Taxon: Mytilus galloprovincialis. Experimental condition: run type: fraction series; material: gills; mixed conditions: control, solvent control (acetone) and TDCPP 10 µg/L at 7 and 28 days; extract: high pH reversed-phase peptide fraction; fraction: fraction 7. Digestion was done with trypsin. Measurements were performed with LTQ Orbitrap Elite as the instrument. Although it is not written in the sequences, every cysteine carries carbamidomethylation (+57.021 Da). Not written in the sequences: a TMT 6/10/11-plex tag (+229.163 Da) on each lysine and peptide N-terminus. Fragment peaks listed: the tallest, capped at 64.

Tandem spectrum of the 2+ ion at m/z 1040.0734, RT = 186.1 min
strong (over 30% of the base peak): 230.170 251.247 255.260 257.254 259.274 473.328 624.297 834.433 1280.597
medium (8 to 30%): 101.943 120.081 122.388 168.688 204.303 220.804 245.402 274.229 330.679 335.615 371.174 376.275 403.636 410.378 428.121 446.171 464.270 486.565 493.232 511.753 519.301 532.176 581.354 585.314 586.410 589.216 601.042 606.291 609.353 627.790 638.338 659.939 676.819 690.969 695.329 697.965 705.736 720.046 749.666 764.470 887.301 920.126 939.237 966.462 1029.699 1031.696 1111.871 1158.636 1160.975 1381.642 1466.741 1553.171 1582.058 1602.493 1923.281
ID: FSCPLCLGDTLIPK
Chance of being right: 90%
Modifications: only the fixed ones | Molecular formula: C88[13C]8H157N19[15N]2O25S2 | Calculated monoisotopic mass: 2078.1310 Da | Error: +0.6 ppm | Bonds covered: 6 of 13 | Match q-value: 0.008 | Species: Mytilus galloprovincialis | Observed mass: 2078.132 Da
Assignments: 473.328 -> y2, 230.170 -> tag ion, 834.433 -> b5, 624.297 -> b3, 376.275 -> y1, 464.270 -> b2, 586.410 -> y3, 606.291 -> b3-H2O, 120.081 -> F immonium